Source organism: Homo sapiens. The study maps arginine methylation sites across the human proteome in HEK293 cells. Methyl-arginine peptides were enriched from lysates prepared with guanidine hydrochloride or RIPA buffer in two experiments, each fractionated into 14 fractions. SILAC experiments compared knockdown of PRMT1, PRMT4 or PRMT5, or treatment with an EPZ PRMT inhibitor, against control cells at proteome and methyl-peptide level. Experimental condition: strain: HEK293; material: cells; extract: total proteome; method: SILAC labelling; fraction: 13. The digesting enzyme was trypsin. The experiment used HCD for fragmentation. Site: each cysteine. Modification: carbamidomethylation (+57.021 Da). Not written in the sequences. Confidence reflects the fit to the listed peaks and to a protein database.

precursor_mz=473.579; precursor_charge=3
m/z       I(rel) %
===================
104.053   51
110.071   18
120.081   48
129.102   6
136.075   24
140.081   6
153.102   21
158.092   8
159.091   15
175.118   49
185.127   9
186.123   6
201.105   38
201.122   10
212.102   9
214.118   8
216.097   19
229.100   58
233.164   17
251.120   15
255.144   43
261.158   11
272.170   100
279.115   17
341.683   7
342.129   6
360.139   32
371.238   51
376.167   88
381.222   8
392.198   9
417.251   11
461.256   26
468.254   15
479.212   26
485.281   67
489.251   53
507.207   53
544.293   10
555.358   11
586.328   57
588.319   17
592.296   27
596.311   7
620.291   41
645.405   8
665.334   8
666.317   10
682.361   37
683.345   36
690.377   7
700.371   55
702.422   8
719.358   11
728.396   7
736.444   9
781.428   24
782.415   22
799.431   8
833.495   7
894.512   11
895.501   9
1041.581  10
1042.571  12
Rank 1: MPMFIVNTNVPR, probability 98%
Modified residues: none
Formula: C63H103N17O16S2
Theoretical neutral mass: 1417.7210 Da
Explained intensity: 83%
Bonds covered: 10 of 11
Source protein: Macrophage migration inhibitory factor (MIF, P14174)
Residues: 1-12
Protein's organism: Homo sapiens
Neutral mass: 1417.715 Da
Order not fixed by the main ion series: M1-P2
Assigned peaks: imm(M) (104.053); imm(F) (120.081); y1-NH3+ (158.092); y1+ (175.118); y3++ (186.123); a2+ (201.105); internal VN (214.118); internal NT (216.097); b2+ (229.100); internal FI-CO (233.164); internal MF-CO (251.120); y2-NH3+ (255.144); internal FI (261.158); y2+ (272.170); internal MF (279.115); y6-H2O++ (341.683); b3-H2O+ (342.129); b3+ (360.139); y3+ (371.238); internal PMF (376.167); internal MFI (392.198); y4-NH3+ (468.254); a4+ (479.212); y4+ (485.281); internal PMFI (489.251); b4+ (507.207); y5+ (586.328); internal PMFIV (588.319); a5+ (592.296); b5+ (620.291); y6-H2O+ (682.361); y6-NH3+ (683.345); y6+ (700.371); b6+ (719.358); y7-H2O+ (781.428); y7-NH3+ (782.415); y7+ (799.431); y8-H2O+ (894.512); y8-NH3+ (895.501); y9-H2O+ (1041.581); y9-NH3+ (1042.571)